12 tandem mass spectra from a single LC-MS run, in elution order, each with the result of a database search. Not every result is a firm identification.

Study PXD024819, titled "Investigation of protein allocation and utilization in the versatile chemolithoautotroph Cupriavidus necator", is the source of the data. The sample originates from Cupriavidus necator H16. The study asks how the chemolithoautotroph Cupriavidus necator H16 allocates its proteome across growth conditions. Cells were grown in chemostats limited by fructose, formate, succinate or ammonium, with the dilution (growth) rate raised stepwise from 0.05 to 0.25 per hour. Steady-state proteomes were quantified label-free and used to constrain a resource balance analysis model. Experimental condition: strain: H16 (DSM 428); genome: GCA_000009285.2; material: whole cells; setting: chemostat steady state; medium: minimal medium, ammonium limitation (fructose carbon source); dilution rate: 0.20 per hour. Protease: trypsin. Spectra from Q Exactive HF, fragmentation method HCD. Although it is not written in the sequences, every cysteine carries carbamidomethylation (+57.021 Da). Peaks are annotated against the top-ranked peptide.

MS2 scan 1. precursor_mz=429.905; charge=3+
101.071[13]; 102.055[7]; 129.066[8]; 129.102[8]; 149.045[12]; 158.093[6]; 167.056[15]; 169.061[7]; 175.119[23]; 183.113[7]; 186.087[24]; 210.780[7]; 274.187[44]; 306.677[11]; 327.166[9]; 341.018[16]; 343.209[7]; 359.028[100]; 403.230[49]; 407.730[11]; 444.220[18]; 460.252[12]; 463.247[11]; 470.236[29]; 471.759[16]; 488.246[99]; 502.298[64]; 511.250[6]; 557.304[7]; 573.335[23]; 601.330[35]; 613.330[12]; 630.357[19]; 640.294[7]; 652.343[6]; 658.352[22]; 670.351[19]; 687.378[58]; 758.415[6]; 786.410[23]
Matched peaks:
ion	m/z
Q immonium	101.071
E immonium	102.055
y1-NH3	158.093
y1	175.119
int. GQ	186.087
y2	274.187
y5-H2O++	306.677
y3	403.230
a4	460.252
b4-H2O	470.236
b4	488.246
y4	502.298
b10++	557.304
a5	573.335
b5	601.330
y5-NH3	613.330
y5	630.357
b6	658.352
y6-NH3	670.351
y6	687.378
a7	758.415
b7	786.410
Peptide: RETTIGQVEVR (99%)

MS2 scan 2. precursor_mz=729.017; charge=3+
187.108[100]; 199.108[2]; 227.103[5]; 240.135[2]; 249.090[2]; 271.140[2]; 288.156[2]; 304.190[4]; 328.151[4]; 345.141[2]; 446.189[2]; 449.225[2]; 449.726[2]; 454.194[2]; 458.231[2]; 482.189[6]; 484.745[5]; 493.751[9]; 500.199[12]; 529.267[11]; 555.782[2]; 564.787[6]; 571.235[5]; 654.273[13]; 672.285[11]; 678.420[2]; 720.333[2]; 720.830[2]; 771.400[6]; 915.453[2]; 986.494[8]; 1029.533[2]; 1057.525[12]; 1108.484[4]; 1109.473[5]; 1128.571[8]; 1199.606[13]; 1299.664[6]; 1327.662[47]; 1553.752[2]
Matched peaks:
ion	m/z
y2	187.108
int. TP	199.108
int. PE	227.103
int. AAQ	271.140
y3	288.156
int. PET	328.151
int. TGDA	345.141
b9-H2O++	449.225
b9-H2O++ isotope	449.726
b9++	458.231
b10-H2O++	484.745
b10++	493.751
int. PETGD	500.199
b11++	529.267
b12-H2O++	555.782
b12++	564.787
int. PETGDA	571.235
b7	771.400
b9	915.453
b10	986.494
a11	1029.533
b11	1057.525
b12	1128.571
b13	1199.606
a14	1299.664
b14	1327.662
b16	1553.752
Peptide: LVRSEADSGAAAAQPETGDATPA (90%)

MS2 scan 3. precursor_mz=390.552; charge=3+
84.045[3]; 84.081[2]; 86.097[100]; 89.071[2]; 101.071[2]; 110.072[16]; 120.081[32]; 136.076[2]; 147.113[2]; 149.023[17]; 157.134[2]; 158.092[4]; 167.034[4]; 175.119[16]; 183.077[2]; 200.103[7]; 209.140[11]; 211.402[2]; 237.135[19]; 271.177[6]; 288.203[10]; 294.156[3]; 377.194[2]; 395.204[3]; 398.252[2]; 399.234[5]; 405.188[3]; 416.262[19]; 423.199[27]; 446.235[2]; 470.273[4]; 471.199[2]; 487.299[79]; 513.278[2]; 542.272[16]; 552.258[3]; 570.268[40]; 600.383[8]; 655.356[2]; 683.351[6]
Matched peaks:
ion	m/z
E-H2O immonium	84.045
L/I immonium	86.097
Q immonium	101.071
H immonium	110.072
F immonium	120.081
y1-NH3	158.092
y1	175.119
int. AQ	200.103
a2	209.140
b2	237.135
y2-NH3	271.177
y2	288.203
b3	294.156
a4	395.204
y3-H2O	398.252
y3-NH3	399.234
b4-H2O	405.188
y3	416.262
b4	423.199
y4-NH3	470.273
y4	487.299
a5	542.272
b5-H2O	552.258
b5	570.268
y5	600.383
a6	655.356
b6	683.351
Peptide: HVGEFIAQLR (99%)

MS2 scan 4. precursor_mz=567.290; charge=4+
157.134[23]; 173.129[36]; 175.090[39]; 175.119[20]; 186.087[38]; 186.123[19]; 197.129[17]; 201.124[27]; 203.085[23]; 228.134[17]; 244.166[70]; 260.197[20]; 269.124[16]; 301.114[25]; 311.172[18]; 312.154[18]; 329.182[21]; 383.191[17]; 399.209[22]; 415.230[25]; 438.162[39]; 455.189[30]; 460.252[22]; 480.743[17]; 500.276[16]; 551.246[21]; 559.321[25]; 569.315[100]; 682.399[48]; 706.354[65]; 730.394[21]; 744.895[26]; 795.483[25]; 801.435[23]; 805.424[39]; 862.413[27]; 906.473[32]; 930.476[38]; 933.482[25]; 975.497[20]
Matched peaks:
ion	m/z
y1	175.119
y3	399.209
y9++	500.276
y5	569.315
y6	682.399
y7	795.483
b8	862.413
b9	975.497
Peptide: M[+15.9949]FVKPGDALYEGM[+15.9949]IIGIHSR (90%)

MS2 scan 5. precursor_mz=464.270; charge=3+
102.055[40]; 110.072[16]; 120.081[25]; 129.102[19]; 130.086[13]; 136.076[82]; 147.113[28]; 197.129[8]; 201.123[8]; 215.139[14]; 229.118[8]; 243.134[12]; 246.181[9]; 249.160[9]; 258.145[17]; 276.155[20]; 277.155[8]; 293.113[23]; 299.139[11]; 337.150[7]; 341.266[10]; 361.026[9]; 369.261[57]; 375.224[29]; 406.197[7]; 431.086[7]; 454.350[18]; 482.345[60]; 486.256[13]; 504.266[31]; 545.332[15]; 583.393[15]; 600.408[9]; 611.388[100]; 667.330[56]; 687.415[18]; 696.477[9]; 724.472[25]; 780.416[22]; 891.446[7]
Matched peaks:
ion	m/z
E immonium	102.055
b2-NH3++	120.081
y1-H2O	129.102
y1-NH3	130.086
Y immonium	136.076
y1	147.113
int. EV-CO	201.123
int. LE-CO	215.139
int. EV	229.118
int. LE	243.134
int. LY-CO	249.160
y2-H2O	258.145
y2	276.155
int. LY	277.155
int. YE	293.113
a3	341.266
b3	369.261
y3	375.224
int. ELY	406.197
a4	454.350
b4	482.345
y4-H2O	486.256
y4	504.266
a5	583.393
b5	611.388
y5	667.330
a6	696.477
b6	724.472
y6	780.416
y7-H2O	891.446
Peptide: RVLLELYEVEK (99%)

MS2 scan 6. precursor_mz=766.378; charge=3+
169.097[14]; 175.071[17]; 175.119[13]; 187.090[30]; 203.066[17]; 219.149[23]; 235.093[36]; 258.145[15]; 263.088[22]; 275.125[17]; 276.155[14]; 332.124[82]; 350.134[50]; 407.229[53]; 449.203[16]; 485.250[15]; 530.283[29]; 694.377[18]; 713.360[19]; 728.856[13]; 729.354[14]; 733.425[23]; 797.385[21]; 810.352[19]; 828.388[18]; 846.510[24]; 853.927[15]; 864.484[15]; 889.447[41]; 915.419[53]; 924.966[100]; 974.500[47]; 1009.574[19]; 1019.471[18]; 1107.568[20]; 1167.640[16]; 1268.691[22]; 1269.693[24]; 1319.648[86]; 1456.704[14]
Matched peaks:
ion	m/z
a2	175.071
b2	203.066
y2-H2O	258.145
int. HH	275.125
y2	276.155
b3-H2O	332.124
b3	350.134
b4	449.203
y6	694.377
y14++	728.856
y14++ isotope	729.354
y15++	797.385
y16++	853.927
y8	864.484
y17++	889.447
y18++	924.966
y19++	974.500
y11	1107.568
y13	1319.648
y14	1456.704
Peptide: DSFVAALHHPDGGEGISAFLEK (99%)

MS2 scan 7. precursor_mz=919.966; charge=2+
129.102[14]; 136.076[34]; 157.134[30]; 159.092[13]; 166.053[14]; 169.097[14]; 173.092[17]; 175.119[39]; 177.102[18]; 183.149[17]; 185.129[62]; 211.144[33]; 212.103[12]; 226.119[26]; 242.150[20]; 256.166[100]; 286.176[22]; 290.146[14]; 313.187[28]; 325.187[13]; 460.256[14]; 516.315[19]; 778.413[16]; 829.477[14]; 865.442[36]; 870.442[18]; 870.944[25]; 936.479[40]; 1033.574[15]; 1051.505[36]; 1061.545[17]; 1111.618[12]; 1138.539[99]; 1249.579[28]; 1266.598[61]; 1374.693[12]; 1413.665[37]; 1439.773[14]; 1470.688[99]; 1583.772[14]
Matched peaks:
ion	m/z
a2	157.134
y1	175.119
b2	185.129
int. ALG	242.150
b3	256.166
y4	516.315
y6	778.413
y7	865.442
y8	936.479
y9	1051.505
y10	1138.539
y11-NH3	1249.579
y11	1266.598
y12	1413.665
y13	1470.688
y14	1583.772
Peptide: ALALGFQSDASFDEVIR (99%)

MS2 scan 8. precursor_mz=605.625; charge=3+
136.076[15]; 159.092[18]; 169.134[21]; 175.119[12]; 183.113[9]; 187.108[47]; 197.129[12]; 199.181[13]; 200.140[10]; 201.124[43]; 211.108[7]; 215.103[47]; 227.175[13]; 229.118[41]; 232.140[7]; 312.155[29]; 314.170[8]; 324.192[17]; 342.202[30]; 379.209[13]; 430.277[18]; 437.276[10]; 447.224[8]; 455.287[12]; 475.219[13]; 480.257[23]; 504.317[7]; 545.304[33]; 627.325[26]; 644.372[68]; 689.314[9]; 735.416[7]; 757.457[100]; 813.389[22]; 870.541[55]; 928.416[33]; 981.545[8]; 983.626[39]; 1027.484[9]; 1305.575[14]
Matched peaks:
ion	m/z
Y immonium	136.076
y1	175.119
a2	187.108
b2	215.103
y2	232.140
int. PVD	312.155
b3	314.170
y3	379.209
int. PVDY	475.219
y4	480.257
y5	627.325
int. PVDYVD	689.314
y7	813.389
y8	928.416
y9	1027.484
y11	1305.575
Peptide: DVVPVDYVDGEFTFGR (99%)
Probably co-isolated: EVLLLVDALAR/2 at m/z 606.37, with b2 229.118, b3 342.202, y4 430.277, b4 455.287, y5 545.304, y6 644.372, y7 757.457, y8 870.541, y9 983.626

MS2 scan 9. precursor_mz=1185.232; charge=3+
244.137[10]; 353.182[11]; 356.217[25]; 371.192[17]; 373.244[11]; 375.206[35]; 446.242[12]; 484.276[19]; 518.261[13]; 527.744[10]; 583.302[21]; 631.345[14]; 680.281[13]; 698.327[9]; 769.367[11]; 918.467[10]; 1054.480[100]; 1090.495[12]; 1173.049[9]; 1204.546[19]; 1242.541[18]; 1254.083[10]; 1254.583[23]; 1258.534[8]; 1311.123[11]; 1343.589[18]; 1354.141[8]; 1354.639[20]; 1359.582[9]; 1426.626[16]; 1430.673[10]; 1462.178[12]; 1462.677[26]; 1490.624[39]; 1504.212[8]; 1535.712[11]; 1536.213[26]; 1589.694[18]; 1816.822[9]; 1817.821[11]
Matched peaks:
ion	m/z
int. ELQ-H2O	353.182
b3	356.217
int. ELQ	371.192
y3	375.206
y4	446.242
b4	484.276
int. ELQF	518.261
y10++	527.744
y5	583.302
b5	631.345
y6	698.327
y7	769.367
y10	1054.480
y23++	1204.546
y24++	1254.083
y24++ isotope	1254.583
y12	1258.534
y26++	1354.141
y26++ isotope	1354.639
y13	1359.582
y14-CH4SO	1426.626
y28++	1462.178
y28++ isotope	1462.677
y14	1490.624
y29++	1535.712
y29++ isotope	1536.213
y15	1589.694
y17	1816.822
y17 isotope	1817.821
Peptide: IELQFSESLVTQFSGANLVMTGM[+15.9949]PGMADHAPMK (60%); alternatively IELQFSESLVTQFSGANLVM[+15.9949]TGMPGMADHAPMK (35%)
Same sequence; the site is what is uncertain.

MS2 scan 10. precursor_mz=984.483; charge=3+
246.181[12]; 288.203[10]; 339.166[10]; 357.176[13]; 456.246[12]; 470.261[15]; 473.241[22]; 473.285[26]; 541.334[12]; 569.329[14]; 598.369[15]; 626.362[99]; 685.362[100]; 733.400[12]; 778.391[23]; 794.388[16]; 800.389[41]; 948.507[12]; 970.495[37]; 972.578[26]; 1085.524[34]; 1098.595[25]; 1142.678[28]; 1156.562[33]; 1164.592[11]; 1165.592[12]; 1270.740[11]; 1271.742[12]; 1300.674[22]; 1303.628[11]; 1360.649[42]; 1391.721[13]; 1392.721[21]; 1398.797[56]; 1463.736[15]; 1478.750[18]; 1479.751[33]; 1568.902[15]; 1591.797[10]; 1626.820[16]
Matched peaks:
ion	m/z
int. ADGI	357.176
int. PFLD	473.241
y5	473.285
a5	598.369
b5	626.362
y7	685.362
y8	800.389
y10	970.495
y11	1085.524
b9	1098.595
y12	1156.562
b11	1300.674
y13	1303.628
y14	1360.649
b12	1463.736
b13	1591.797
Peptide: ERNLIPFLDMAYQGFADGIDPDGAAVR (90%)

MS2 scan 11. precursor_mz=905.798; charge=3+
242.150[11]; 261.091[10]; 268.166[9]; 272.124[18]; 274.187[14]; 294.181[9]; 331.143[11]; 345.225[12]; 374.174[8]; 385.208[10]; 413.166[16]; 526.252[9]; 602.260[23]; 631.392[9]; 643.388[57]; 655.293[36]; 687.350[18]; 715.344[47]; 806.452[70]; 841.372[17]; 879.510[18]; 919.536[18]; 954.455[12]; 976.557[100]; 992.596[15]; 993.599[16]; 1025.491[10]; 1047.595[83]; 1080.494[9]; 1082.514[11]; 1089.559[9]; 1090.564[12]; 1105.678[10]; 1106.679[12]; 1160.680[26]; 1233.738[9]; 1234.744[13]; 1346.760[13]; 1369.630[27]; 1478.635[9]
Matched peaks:
ion	m/z
int. QL	242.150
int. GIP	268.166
b3	272.124
y2	274.187
int. ICG	331.143
y3	345.225
b4	385.208
int. PAED	413.166
int. PAEDI	526.252
b6	602.260
y6	643.388
int. PAEDIE	655.293
a7	687.350
b7	715.344
y7	806.452
y8	919.536
y9	976.557
y10	1047.595
y11	1160.680
y12	1346.760
b13	1369.630
Peptide: AAEICGIPAEDIEWLAGLYGQLAVR (99%)

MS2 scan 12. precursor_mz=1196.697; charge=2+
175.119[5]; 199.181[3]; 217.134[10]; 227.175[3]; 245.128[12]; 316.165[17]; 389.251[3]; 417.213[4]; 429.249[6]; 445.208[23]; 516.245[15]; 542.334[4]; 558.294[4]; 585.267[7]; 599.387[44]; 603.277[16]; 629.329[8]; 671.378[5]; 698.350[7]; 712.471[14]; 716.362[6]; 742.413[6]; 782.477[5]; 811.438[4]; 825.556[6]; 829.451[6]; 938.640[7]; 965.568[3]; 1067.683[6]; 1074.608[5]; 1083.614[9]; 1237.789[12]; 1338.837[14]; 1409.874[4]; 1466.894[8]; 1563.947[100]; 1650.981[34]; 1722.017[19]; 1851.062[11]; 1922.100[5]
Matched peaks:
ion	m/z
y1	175.119
a2	199.181
int. PF-CO	217.134
b2	227.175
int. PF	245.128
int. PFA	316.165
y3	389.251
int. LPFA	429.249
int. PFAE	445.208
int. PFAEA	516.245
b5	542.334
y5	599.387
int. PFAEAS	603.277
b6	671.378
y6	712.471
b7	742.413
y15++	782.477
b8-H2O	811.438
y7	825.556
b8	829.451
y8	938.640
y9	1067.683
y21-H2O++	1074.608
y21++	1083.614
y11	1237.789
y12	1338.837
y13	1409.874
y14	1466.894
y15	1563.947
y16	1650.981
y17	1722.017
y18	1851.062
y19	1922.100
Peptide: LLPFAEASPGATGLELLLPLTLR (99%)